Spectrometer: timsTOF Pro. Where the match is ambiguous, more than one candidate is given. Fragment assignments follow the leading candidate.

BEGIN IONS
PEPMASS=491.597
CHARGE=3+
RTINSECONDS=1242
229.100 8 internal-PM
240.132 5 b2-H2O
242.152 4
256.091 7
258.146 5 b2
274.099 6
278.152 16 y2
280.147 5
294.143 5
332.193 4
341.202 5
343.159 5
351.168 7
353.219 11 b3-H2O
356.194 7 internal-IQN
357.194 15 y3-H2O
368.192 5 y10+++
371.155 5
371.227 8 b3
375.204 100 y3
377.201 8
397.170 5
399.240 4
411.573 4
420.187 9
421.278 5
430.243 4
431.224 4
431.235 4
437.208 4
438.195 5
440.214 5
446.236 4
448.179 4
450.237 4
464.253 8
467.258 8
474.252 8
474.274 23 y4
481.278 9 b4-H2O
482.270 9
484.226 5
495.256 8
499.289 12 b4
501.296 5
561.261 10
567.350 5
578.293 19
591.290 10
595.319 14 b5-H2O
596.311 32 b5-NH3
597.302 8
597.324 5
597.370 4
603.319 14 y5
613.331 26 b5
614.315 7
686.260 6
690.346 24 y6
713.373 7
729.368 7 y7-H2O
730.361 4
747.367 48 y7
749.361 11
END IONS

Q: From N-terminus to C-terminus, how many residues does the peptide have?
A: The peptide has 13 residues.

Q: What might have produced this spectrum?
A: EKIQNLGSEVPMK (confidence 99%)